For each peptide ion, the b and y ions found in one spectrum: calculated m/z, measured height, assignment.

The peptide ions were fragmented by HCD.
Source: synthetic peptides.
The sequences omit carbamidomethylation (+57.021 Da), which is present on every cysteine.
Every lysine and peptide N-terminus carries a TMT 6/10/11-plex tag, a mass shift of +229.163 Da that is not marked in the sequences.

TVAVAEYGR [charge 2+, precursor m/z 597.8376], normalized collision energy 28
175.119=31 = y1
232.140=5 = y2
331.218=37 = b1
395.204=100 = y3
430.286=18 = b2
501.323=21 = b3
595.283=10 = y5
600.392=21 = b4
671.429=17 = b5
694.352=8 = y6
765.389=14 = y7
800.472=54 = b6
864.457=17 = y8
963.535=8 = b7
1020.556=7 = b8

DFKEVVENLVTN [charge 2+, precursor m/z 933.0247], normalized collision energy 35
133.061=6 = y1
234.108=11 = y2
345.197=8 = b1
492.266=2 = b2
588.855=19 = b6++
653.376=35 = b7++
710.398=100 = b8++
766.940=35 = b9++
816.474=10 = b10++
849.523=2 = b3
866.998=2 = b11++
978.566=4 = b4
1077.635=4 = b5
1176.703=2 = b6
1305.745=2 = b7
1419.788=3 = b8
1532.872=1 = b9

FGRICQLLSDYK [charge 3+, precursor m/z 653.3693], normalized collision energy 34
295.684=6 = b3++
352.226=3 = b4++
376.276=19 = y1
377.239=4 = b1
432.242=6 = b5++
496.271=14 = b6++
539.339=73 = y2
552.813=28 = b7++
590.361=2 = b3
609.355=38 = b8++
654.366=31 = y3
710.384=100 = b10++
741.398=46 = y4
791.435=7 = y11++
791.916=8 = b11++
854.482=19 = y5
991.534=2 = b6
1217.703=3 = b8
1419.762=3 = b10

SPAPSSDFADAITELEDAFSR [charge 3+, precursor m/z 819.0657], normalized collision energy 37
175.119=16 = y1
262.151=9 = y2
317.202=10 = b1
409.219=6 = y3
480.257=33 = y4
485.292=100 = b3
595.283=17 = y5
669.377=12 = b5
724.326=24 = y6
756.409=9 = b6
837.410=31 = y7
871.436=80 = b7
966.453=28 = y8
1018.504=12 = b8
1067.500=54 = y9
1089.541=8 = b9
1180.584=17 = y10
1204.568=19 = b10
1251.622=5 = y11
1275.605=17 = b11
1366.649=9 = y12

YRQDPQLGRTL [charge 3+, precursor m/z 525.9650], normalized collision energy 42
132.102=2 = y1
233.150=3 = y2
275.171=10 = b2++
339.200=9 = b3++
393.234=5 = b1
396.714=100 = b4++
446.272=6 = y4
509.269=4 = b6++
549.335=4 = b2
559.356=5 = y5
594.322=2 = b8++
687.415=2 = y6
784.468=23 = y7
792.420=1 = b4

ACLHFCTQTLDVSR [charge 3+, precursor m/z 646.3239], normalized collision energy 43
175.119=28 = y1
262.151=8 = y2
301.207=17 = b1
356.194=45 = b4++
361.219=48 = y3
429.728=7 = b5++
461.238=100 = b2
476.246=8 = y4
509.744=5 = b6++
574.322=76 = b3
589.330=7 = y5
690.378=11 = y6
711.381=17 = b4
818.437=4 = y7
858.449=3 = b5
919.484=7 = y8
1079.515=6 = y9
1226.583=4 = y10

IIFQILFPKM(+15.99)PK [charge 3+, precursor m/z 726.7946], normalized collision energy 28
343.254=33 = b1
456.338=22 = b2
473.328=19 = y2
537.841=100 = y5++
603.407=7 = b3
611.375=56 = y6++
620.364=5 = y3
667.917=23 = y7++
724.459=11 = y8++
731.465=17 = b4
780.010=13 = b9++
788.488=7 = y9++
844.549=21 = b5
853.528=11 = b10++
862.023=15 = y10++
918.565=28 = y11++
957.633=22 = b6
1104.702=19 = b7

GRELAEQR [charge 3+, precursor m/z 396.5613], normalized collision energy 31
175.119=73 = y1
222.150=25 = b2++
286.671=22 = b3++
303.178=96 = y2
343.213=15 = b4++
373.196=4 = y6++
378.732=39 = b5++
432.220=35 = y3
443.253=100 = b6++
503.257=71 = y4
507.283=29 = b7++
616.341=29 = y5
745.384=14 = y6
885.499=5 = b6